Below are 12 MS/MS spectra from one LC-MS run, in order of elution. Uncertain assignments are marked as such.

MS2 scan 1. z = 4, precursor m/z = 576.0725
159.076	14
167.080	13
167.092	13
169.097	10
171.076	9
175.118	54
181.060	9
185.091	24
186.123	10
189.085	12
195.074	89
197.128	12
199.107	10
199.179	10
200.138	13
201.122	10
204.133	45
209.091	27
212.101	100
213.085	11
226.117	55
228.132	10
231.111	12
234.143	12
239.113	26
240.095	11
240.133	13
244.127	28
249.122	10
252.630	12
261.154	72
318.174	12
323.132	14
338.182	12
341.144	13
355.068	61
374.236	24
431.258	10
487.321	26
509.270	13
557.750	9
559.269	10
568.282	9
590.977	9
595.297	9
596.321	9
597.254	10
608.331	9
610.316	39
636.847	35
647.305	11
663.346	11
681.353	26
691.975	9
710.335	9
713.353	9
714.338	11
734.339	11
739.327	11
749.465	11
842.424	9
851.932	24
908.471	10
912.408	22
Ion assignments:
| m/z | ion |
|---|---|
| 261.154 | y2 |
| 374.236 | y3 |
| 487.321 | y4 |
| 749.465 | b6 |
| 608.331 | b10^2+ |
| 244.127 | y2-NH3 |
| 842.424 | b14-H2O^2+ |
Sequences that fit:
#1 KTH(cam)VILHSNQKDENLLINK | speculative
#2 K(cam)THVILHSNQKDENLLINK | speculative
#3 (cam)-KTHVILHSNQKDENLLINK | speculative

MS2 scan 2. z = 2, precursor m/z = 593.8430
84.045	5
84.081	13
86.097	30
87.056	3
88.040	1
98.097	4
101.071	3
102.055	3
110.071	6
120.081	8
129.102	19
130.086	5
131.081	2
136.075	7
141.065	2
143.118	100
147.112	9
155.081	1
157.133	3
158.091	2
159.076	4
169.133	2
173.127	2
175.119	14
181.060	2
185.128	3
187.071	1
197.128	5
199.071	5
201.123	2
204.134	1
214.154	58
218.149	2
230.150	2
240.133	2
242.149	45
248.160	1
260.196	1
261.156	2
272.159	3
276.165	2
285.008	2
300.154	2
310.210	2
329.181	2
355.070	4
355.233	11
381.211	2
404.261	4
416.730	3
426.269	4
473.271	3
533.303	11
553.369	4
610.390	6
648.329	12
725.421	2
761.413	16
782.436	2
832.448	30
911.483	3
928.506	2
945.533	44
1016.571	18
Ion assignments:
| m/z | ion |
|---|---|
| 175.119 | y1 |
| 404.261 | y3 |
| 533.303 | y4 |
| 648.329 | y5 |
| 761.413 | y6 |
| 381.211 | y6^2+ |
| 832.448 | y7 |
| 416.730 | y7^2+ |
| 945.533 | y8 |
| 473.271 | y8^2+ |
| 1016.571 | y9 |
| 242.149 | b2 |
| 355.233 | b3 |
| 426.269 | b4 |
| 158.091 | y1-NH3 |
| 928.506 | y8-NH3 |
| 143.118 | a1 |
| 214.154 | a2 |
| 157.133 | int. AL-CO |
| 185.128 | int. AL |
| 230.150 | int. TK |
| 300.154 | int. AID |
| 84.045 | E-H2O immonium |
| 84.081 | K-NH3 immonium |
| 86.097 | L/I immonium |
| 88.040 | D immonium |
| 102.055 | E immonium |
Sequences that fit:
#1 (cam)-LALAIDETKR | fair

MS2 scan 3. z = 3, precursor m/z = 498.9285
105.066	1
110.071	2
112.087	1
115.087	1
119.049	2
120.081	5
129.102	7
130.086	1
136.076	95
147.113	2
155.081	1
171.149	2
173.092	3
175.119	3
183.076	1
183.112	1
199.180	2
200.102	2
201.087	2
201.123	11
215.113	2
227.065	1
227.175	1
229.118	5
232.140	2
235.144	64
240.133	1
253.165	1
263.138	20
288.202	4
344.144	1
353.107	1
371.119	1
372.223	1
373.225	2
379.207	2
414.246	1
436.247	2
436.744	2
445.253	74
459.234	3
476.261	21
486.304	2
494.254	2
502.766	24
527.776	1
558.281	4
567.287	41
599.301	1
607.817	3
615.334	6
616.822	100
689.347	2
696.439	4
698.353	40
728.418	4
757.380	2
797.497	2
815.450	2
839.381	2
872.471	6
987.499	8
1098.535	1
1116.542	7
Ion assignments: nothing assigned
Sequences that fit: unidentified

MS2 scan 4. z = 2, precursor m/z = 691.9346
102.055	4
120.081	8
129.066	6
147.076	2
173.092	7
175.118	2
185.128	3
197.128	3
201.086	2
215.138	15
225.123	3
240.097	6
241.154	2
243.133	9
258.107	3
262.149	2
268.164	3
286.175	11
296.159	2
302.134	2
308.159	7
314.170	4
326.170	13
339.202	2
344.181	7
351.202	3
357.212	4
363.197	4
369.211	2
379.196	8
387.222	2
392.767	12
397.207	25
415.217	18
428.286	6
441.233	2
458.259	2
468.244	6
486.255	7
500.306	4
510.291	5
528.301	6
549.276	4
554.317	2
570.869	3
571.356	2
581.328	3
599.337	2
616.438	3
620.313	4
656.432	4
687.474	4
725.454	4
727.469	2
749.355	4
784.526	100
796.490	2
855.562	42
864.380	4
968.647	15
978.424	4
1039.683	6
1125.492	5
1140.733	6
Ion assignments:
| m/z | ion |
|---|---|
| 616.438 | y5 |
| 687.474 | y6 |
| 784.526 | y7 |
| 392.767 | y7^2+ |
| 855.562 | y8 |
| 428.286 | y8^2+ |
| 968.647 | y9 |
| 1039.683 | y10 |
| 1140.733 | y11 |
| 570.869 | y11^2+ |
| 243.133 | b2 |
| 344.181 | b3 |
| 415.217 | b4 |
| 528.301 | b5 |
| 599.337 | b6 |
| 225.123 | b2-H2O |
| 326.170 | b3-H2O |
| 397.207 | b4-H2O |
| 510.291 | b5-H2O |
| 581.328 | b6-H2O |
| 102.055 | a1 |
| 215.138 | a2 |
| 387.222 | a4 |
| 500.306 | a5 |
| 173.092 | int. TA |
| 185.128 | int. AL |
| 268.164 | int. ITA-H2O |
| 286.175 | int. ITA |
| 357.212 | int. TALA |
| 369.211 | int. PASI |
Sequences that fit:
#1 EITALAPASIK(me3)VK | fair

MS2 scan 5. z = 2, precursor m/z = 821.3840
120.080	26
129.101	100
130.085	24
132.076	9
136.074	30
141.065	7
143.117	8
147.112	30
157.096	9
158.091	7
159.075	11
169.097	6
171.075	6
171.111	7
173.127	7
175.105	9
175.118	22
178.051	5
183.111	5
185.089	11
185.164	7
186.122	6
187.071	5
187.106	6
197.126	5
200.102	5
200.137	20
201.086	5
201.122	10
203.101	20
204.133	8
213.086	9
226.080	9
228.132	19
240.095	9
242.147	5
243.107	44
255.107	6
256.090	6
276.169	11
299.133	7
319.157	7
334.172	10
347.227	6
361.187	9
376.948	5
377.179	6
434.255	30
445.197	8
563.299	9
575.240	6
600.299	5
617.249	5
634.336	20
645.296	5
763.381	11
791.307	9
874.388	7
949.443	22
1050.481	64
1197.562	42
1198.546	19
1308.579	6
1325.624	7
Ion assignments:
| m/z | ion |
|---|---|
| 147.112 | y1 |
| 347.227 | y3 |
| 434.255 | y4 |
| 563.299 | y5 |
| 634.336 | y6 |
| 763.381 | y7 |
| 949.443 | y8 |
| 1050.481 | y9 |
| 1197.562 | y10 |
| 1325.624 | y11 |
| 203.101 | b2 |
| 445.197 | b4 |
| 129.101 | y1-H2O |
| 130.085 | y1-NH3 |
| 1308.579 | y11-NH3 |
| 185.089 | b2-H2O |
| 299.133 | b3-H2O |
| 575.240 | b5-NH3 |
| 175.105 | a2 |
| 173.127 | int. SL-CO |
| 183.111 | int. SL-H2O |
| 201.086 | int. EA |
| 201.122 | int. SL |
| 243.107 | int. NQ |
| 377.179 | int. QFT |
| 120.080 | F immonium |
Sequences that fit:
#1 TTNQFTE(cam)EAESSLK | fair
#2 TTNQFTEE(cam)AESSLK | speculative

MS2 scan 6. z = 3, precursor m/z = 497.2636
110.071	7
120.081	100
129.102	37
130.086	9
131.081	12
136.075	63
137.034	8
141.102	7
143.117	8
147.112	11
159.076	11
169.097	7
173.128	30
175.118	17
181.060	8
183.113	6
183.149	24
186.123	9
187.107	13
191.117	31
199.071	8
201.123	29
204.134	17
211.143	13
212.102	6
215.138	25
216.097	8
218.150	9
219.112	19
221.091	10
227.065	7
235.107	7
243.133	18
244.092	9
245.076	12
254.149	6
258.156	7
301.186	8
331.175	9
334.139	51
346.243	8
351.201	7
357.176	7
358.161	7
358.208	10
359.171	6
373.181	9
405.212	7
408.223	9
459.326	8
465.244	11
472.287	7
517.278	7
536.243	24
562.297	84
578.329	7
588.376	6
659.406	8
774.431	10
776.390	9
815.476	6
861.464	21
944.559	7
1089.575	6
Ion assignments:
| m/z | ion |
|---|---|
| 147.112 | y1 |
| 204.134 | y2 |
| 346.243 | y3 |
| 459.326 | y4 |
| 659.406 | y6 |
| 774.431 | y7 |
| 861.464 | y8 |
| 1089.575 | y10 |
| 159.076 | b2 |
| 129.102 | y1-H2O |
| 130.086 | y1-NH3 |
| 186.123 | y2-H2O |
| 187.107 | y2-NH3 |
| 254.149 | b3-H2O |
| 131.081 | a2 |
Sequences that fit:
#1 ASIEDLSDAELK(me)GK | tentative

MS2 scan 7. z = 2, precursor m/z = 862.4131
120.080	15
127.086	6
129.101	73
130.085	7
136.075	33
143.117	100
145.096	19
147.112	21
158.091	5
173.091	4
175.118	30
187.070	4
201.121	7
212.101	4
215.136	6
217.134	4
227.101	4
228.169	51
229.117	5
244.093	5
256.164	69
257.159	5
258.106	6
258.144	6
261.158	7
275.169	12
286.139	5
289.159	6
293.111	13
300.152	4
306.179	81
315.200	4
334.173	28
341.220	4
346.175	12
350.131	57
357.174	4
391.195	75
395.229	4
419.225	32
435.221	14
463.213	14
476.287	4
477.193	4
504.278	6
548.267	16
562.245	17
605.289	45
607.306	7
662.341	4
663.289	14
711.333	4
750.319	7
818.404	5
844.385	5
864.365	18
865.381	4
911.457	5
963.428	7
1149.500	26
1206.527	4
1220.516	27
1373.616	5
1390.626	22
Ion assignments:
| m/z | ion |
|---|---|
| 147.112 | y1 |
| 275.169 | y2 |
| 562.245 | y5 |
| 663.289 | y6 |
| 750.319 | y7 |
| 864.365 | y8 |
| 963.428 | y9 |
| 1149.500 | y11 |
| 1220.516 | y12 |
| 1390.626 | y14 |
| 334.173 | b2 |
| 391.195 | b3 |
| 504.278 | b4 |
| 129.101 | y1-H2O |
| 130.085 | y1-NH3 |
| 257.159 | y2-H2O |
| 258.144 | y2-NH3 |
| 1373.616 | y14-NH3 |
| 143.117 | a1 |
| 306.179 | a2 |
| 187.070 | int. GE |
| 201.121 | int. EV-CO |
| 229.117 | int. EV |
| 244.093 | int. DQ |
| 258.106 | int. AGE |
| 286.139 | int. GEV |
| 357.174 | int. AGEV |
| 136.075 | Y immonium |
Sequences that fit:
#1 (cam)-LYGLAGEVNSTGDDQK | fair

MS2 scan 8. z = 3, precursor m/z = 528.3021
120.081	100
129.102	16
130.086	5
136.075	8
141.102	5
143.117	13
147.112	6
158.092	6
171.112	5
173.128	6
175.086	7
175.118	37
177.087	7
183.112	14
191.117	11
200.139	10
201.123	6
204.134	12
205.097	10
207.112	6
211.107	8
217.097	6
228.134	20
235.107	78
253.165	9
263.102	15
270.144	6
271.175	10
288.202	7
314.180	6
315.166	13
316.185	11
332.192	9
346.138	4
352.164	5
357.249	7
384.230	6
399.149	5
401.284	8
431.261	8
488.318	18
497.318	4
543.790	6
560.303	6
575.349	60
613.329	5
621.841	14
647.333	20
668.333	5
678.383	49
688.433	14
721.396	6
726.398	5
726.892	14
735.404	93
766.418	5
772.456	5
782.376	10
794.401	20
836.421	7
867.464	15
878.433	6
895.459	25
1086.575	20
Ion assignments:
| m/z | ion |
|---|---|
| 175.118 | y1 |
| 288.202 | y2 |
| 401.284 | y3 |
| 488.318 | y4 |
| 575.349 | y5 |
| 688.433 | y6 |
| 1086.575 | y9 |
| 543.790 | y9^2+ |
| 621.841 | y10^2+ |
| 678.383 | y11^2+ |
| 735.404 | y12^2+ |
| 228.134 | b2 |
| 497.318 | b4 |
| 766.418 | b6 |
| 895.459 | b7 |
| 158.092 | y1-NH3 |
| 271.175 | y2-NH3 |
| 613.329 | y10-NH3^2+ |
| 726.398 | y12-H2O^2+ |
| 726.892 | y12-NH3^2+ |
| 211.107 | b2-NH3 |
| 878.433 | b7-NH3 |
| 200.139 | a2 |
| 867.464 | a7 |
| 173.128 | int. IS-CO |
| 183.112 | int. IS-H2O |
| 201.123 | int. IS |
| 399.149 | int. PD(cam)E |
Sequences that fit:
#1 INIRPD(cam)EISSIIR | fair

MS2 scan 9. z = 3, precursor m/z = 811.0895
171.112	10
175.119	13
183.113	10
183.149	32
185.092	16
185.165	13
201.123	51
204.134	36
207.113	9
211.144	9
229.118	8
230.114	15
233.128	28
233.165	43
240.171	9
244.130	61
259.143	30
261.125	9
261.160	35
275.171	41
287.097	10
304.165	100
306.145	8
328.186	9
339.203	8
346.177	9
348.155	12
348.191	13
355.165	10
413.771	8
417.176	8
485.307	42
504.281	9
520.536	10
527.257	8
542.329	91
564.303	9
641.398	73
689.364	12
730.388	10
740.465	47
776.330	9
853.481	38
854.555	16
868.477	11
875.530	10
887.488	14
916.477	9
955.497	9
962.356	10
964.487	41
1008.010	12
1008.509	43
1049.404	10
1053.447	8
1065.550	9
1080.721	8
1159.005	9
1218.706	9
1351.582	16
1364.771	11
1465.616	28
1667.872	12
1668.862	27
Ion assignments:
| m/z | ion |
|---|---|
| 204.134 | y2 |
| 275.171 | y3 |
| 485.307 | y5 |
| 542.329 | y6 |
| 641.398 | y7 |
| 740.465 | y8 |
| 1667.872 | y16 |
| 964.487 | y18^2+ |
| 1008.010 | y19^2+ |
| 304.165 | b3 |
| 504.281 | b5 |
| 1351.582 | b12 |
| 1465.616 | b13 |
| 183.113 | int. IS-H2O |
| 183.149 | int. PI-CO |
| 185.092 | int. SP |
| 201.123 | int. IS |
| 211.144 | int. PI |
| 233.128 | int. PY-CO |
| 233.165 | int. FI-CO |
| 261.125 | int. PY |
| 261.160 | int. FI |
| 339.203 | int. GPIA |
| 348.155 | int. SPY |
| 348.191 | int. FIS |
Sequences that fit:
#1 GVFISPYSSEFDNILVVGPIAGK plus a sodium ion in place of a proton (+21.982 Da), site not determined | good

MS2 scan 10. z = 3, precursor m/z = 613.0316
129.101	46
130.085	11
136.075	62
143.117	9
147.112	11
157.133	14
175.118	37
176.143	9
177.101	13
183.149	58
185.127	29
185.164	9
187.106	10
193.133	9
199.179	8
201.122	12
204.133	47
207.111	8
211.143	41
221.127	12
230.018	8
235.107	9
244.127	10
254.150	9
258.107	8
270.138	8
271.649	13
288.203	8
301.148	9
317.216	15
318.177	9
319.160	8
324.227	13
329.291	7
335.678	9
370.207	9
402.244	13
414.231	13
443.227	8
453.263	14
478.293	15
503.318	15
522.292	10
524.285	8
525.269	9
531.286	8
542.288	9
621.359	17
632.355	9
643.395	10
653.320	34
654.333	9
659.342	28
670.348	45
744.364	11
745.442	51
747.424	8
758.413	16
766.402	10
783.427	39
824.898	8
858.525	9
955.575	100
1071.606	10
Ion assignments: nothing assigned
Sequences that fit: no peptide assigned

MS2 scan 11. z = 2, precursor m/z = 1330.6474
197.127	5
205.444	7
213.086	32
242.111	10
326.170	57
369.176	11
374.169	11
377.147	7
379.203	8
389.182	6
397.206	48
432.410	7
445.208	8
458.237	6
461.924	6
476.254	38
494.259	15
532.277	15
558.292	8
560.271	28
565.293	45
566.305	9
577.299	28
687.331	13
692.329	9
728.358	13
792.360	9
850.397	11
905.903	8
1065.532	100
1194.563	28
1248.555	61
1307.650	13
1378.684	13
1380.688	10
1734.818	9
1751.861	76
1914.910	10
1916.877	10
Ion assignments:
| m/z | ion |
|---|---|
| 379.203 | y3 |
| 476.254 | y4 |
| 577.299 | y5 |
| 692.329 | y6 |
| 1065.532 | y9 |
| 1194.563 | y10 |
| 1307.650 | y11 |
| 1378.684 | y12 |
| 1751.861 | y15 |
| 1914.910 | y16 |
| 458.237 | y4-H2O |
| 560.271 | y5-NH3 |
| 1734.818 | y15-NH3 |
| 728.358 | b7-H2O |
| 197.127 | int. VP |
| 213.086 | int. PD |
| 326.170 | int. PDL |
| 374.169 | int. PFE |
| 397.206 | int. PDLA |
| 445.208 | int. PFEA |
| 558.292 | int. PFEAL |
| 687.331 | int. PFEALE |
Sequences that fit:
#1 YSVPDLAYPFEALEPYIDTPTMK | good

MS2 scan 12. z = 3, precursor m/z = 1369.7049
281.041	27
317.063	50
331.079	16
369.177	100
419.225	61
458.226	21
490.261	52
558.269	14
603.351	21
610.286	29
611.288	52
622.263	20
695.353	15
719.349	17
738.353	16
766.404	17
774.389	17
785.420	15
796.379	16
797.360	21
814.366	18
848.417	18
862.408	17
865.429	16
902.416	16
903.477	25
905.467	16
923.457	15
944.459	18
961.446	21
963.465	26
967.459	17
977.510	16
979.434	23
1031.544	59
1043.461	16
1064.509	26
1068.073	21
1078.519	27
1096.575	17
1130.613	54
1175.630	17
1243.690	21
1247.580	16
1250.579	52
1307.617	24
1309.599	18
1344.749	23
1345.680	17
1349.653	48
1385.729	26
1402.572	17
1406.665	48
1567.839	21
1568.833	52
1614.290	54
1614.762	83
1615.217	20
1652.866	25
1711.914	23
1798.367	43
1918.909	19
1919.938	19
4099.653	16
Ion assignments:
| m/z | ion |
|---|---|
| 419.225 | y4 |
| 490.261 | y5 |
| 603.351 | y6 |
| 903.477 | y9 |
| 1031.544 | y10 |
| 1130.613 | y11 |
| 1243.690 | y12 |
| 1344.749 | y13 |
| 458.226 | b4 |
| 979.434 | b9 |
| 1078.519 | b10 |
| 814.366 | b8-H2O |
Sequences that fit:
#1 DLQTSESAFVQVLENTPLPTSTANFATLVQNSVLASQGK with an M+1 precursor | good

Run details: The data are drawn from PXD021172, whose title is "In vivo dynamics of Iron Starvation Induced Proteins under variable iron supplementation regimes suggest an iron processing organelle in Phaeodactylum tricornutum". Taxonomy: Phaeodactylum tricornutum. Sample details: material: cells. Protease: trypsin. MS used: Q Exactive Plus.